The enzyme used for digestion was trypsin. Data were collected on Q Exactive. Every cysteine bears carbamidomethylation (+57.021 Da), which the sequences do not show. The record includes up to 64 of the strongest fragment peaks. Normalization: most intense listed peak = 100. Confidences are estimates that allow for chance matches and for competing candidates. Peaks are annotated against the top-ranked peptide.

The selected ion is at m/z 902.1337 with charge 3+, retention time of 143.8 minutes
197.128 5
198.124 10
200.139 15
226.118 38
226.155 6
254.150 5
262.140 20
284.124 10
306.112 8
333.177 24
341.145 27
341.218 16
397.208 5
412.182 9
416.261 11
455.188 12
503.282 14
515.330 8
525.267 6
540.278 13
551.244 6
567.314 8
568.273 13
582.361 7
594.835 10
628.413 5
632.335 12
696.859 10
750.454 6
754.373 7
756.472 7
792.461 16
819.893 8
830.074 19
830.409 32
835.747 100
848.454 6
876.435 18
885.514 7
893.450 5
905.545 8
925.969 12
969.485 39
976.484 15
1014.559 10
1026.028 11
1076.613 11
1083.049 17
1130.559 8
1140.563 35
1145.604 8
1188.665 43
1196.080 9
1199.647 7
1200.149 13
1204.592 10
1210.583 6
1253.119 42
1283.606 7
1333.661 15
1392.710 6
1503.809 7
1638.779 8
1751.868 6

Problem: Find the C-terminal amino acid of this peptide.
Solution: Lysine, K.

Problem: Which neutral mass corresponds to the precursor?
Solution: Taking the proton mass 1.00728 off the m/z and then multiplying by 3 gives 2703.379 Da.

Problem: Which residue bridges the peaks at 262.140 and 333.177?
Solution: The gap is 71.037, which matches alanine (A), residue mass 71.037.

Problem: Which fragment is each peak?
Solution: y2+ +DK (262.140); y3+ +A (333.177); y5+ +GI (503.282); y12+ (1392.710); y12++ (696.859); y13++ +D (754.373); y14+ +M (1638.779); y14++ (819.893); y15+ +I (1751.868); y15++ (876.435); y16++ +V (925.969); y17++ +S (969.485); y18++ +L (1026.028); y19++ +N (1083.049); y20++ +D (1140.563); y21++ +Q (1204.592); y22++ +P (1253.119); y22+++ (835.747); b2+ +AK (200.139); b5+ +PQD (540.278); y21-NH3++ (1196.080); int. PQD (341.145); int. PQDN (455.188); int. PQDNL (568.273)

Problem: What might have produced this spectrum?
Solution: AKPQDNLSVIMDEIRAQYEGIADK
ID confidence: 0.90